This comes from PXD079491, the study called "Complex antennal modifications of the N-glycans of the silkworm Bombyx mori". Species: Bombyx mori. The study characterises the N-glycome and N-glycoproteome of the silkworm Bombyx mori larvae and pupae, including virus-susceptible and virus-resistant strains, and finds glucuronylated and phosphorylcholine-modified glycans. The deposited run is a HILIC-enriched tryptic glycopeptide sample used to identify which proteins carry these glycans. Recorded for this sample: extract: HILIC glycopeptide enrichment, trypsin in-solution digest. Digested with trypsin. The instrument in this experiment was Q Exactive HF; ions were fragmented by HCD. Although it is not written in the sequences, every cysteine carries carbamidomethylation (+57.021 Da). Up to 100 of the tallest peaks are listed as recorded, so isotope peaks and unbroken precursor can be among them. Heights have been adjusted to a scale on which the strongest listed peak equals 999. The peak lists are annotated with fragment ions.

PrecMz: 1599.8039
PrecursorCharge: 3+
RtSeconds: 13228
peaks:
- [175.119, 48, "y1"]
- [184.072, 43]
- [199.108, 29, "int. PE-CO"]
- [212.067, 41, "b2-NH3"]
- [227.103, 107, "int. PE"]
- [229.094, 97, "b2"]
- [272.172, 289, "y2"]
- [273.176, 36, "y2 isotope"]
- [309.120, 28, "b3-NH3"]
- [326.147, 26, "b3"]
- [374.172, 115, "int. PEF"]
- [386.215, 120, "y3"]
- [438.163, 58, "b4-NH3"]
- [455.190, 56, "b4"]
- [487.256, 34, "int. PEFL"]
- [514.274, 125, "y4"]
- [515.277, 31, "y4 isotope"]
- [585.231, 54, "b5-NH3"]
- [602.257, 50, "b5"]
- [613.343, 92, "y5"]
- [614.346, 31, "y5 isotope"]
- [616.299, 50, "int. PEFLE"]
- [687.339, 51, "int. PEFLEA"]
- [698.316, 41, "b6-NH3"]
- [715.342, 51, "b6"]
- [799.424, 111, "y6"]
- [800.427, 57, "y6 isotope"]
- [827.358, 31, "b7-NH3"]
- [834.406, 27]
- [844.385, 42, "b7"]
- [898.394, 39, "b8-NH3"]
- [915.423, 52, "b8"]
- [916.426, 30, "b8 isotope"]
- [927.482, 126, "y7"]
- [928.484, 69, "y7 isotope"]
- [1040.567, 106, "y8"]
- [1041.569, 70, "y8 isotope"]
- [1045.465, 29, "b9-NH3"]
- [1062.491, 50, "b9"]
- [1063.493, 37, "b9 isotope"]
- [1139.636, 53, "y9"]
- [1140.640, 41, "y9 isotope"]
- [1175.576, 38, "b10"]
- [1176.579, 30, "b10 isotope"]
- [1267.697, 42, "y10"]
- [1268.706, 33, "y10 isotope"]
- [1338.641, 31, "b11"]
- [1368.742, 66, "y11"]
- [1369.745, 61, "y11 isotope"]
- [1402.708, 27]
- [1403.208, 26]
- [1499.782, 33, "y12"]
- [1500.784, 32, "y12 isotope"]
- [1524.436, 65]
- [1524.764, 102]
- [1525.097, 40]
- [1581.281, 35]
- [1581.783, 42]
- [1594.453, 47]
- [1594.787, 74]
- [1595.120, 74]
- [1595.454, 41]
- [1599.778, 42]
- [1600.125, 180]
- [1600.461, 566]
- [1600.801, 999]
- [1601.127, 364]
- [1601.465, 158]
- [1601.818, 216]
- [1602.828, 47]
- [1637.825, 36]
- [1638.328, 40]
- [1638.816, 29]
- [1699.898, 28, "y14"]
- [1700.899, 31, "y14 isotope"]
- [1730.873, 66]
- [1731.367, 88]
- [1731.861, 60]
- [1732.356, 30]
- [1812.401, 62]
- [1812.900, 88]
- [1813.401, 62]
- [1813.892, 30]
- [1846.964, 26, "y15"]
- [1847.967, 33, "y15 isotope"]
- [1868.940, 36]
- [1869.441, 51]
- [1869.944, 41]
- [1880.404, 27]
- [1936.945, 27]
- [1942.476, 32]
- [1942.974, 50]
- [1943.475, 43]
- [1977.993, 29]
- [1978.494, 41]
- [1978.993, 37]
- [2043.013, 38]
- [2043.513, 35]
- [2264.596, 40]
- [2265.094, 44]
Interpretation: NNPEFLEAFLYWIDEILQSHNDVYFVTMTQVIQWVQNPR
Certainty: 0.99
Other candidates: none found
Elemental formula: C223H322N54O63S; Calculated mass: 4796.3373 Da; Matched intensity: 41%; Bonds covered: 24 of 38; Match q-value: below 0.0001; Neutral mass: 4796.390 Da; Stretches of unproven order: W12-Y24, V26-T27